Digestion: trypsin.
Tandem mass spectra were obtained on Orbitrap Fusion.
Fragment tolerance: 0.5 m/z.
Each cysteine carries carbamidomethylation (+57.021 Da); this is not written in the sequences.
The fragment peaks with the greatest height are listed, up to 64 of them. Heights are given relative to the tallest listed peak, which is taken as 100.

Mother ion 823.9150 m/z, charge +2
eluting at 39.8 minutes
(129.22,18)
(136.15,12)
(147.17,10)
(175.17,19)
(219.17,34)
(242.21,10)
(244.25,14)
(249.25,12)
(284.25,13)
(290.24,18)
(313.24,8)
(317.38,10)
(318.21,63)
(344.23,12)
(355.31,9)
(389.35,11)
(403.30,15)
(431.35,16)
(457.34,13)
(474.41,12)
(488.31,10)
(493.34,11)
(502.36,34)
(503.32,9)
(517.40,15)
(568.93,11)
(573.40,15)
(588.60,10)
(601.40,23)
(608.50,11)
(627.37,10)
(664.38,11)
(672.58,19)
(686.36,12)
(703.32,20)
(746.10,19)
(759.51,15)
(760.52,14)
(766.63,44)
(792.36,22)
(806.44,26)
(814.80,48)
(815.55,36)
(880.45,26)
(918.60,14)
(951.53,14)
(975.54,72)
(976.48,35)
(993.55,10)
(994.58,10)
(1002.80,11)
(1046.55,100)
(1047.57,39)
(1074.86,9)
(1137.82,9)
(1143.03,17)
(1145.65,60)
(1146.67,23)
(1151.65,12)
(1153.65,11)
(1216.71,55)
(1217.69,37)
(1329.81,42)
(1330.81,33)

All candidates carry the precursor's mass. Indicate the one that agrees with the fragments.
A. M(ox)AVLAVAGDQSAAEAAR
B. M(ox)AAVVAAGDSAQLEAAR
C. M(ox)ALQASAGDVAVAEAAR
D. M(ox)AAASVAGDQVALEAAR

The answer is M(ox)AVLAVAGDQSAAEAAR, option A.

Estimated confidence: very strong
Fragment ions: y1 at 175.17; y3 at 317.38; y5 at 517.40; y9 at 918.60; y10 at 975.54; y10 2+ at 488.31; y11 at 1046.55; y12 at 1145.65; y13 at 1216.71; y14 at 1329.81; b2 at 219.17; b3 at 318.21; b4 at 431.35; b5 at 502.36; b6 at 601.40; b7 at 672.58; a3 at 290.24; a4 at 403.30; a5 at 474.41; a6 or y12 2+ at 573.40; p-H2O 2+ at 814.80; b5 M+1 at 503.32; y10 M+1 at 976.48; y11 M+1 at 1047.57; y12 M+1 at 1146.67; y13 M+1 at 1217.69